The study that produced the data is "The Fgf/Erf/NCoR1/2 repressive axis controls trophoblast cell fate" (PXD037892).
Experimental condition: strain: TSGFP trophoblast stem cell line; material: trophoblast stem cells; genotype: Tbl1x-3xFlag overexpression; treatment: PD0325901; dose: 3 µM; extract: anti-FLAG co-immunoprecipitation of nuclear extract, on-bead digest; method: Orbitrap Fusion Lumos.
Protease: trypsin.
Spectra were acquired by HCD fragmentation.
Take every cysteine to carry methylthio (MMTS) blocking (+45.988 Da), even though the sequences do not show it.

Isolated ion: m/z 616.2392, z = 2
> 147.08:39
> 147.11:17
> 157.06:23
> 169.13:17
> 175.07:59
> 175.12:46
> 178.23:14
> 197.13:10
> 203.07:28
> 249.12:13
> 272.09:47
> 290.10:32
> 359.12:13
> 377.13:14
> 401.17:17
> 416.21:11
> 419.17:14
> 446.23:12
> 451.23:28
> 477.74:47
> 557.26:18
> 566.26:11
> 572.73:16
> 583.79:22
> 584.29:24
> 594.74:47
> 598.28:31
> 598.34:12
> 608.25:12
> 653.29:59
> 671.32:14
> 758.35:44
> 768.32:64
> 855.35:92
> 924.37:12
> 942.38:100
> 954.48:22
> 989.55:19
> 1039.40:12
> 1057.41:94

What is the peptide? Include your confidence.
SSDSSDSDFER
Chance of being right: 99%

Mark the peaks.
175.12 -> y1, 451.23 -> y3, 566.26 -> y4, 653.29 -> y5, 768.32 -> y6, 855.35 -> y7, 942.38 -> y8, 1057.41 -> y9, 572.73 -> y10^2, 175.07 -> b2, 290.10 -> b3, 377.13 -> b4, 419.17 -> y7-H2O^2, 924.37 -> y8-H2O, 1039.40 -> y9-H2O, 157.06 -> b2-H2O, 272.09 -> b3-H2O, 359.12 -> b4-H2O, 147.08 -> a2, 203.07 -> internal SD

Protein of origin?
DNA topoisomerase 2-alpha (Top2a, Q01320), residues 1466 to 1476.

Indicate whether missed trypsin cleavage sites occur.
Missed cleavages: none.

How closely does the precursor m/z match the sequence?
Taking 616.2391 as the calculated m/z, the error equals +0.2 ppm.

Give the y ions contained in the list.
y1, y3, y4, y5, y6, y7, y8, y9 and y10.